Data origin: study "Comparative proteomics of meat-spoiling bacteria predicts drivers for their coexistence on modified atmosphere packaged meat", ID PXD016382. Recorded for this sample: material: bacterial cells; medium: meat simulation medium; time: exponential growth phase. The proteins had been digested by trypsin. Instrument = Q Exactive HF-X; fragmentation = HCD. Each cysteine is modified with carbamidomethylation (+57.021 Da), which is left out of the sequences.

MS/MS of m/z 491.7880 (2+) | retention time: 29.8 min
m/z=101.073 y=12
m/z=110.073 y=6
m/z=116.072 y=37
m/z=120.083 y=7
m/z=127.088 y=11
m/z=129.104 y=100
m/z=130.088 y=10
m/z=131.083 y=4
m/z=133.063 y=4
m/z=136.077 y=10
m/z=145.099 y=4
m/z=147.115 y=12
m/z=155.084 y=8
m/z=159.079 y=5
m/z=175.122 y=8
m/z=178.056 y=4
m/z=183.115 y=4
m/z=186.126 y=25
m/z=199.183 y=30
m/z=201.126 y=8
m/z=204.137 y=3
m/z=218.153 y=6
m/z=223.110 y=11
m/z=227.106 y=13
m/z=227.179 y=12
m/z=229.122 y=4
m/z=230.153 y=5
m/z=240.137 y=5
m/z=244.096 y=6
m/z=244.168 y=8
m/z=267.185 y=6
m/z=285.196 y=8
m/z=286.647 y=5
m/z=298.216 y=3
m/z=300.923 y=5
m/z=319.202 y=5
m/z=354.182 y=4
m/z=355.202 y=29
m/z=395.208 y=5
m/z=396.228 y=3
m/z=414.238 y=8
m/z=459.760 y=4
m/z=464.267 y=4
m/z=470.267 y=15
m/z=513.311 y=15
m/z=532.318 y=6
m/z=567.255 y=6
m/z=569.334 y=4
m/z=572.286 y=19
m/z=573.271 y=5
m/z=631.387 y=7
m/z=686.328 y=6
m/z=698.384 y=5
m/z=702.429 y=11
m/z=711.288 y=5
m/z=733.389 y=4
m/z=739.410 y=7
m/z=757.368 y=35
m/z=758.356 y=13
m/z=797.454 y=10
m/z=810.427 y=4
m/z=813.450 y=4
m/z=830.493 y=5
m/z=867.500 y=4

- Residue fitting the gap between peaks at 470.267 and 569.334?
  Observed difference: 99.067. Matching residue: valine (V). Residue mass: 99.068.

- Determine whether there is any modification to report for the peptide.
  Modifications to report: none.

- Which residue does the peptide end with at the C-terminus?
  Proline [P].

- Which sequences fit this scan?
  GKVEVPEKP
How sure: confident, 99%

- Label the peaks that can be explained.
  y1 at 116.072, b2 at 186.126, y2 at 244.168, b3-18 at 267.185, b3 at 285.196, y3-18 at 355.202, b4-18 at 396.228, b4 at 414.238, y4 at 470.267, b5 at 513.311, y5 at 569.334, y6 at 698.384, b7 at 739.410, y7 at 797.454, b8 at 867.500

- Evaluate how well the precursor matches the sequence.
  By calculation the m/z is 491.7820, which means an error of +12.2 ppm.

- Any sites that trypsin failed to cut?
  The sequence shows 1: after K2.

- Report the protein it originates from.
  BMP family protein (RAK27_06530, A0AAW9JUP6, Carnobacterium maltaromaticum), residues 342 to 350.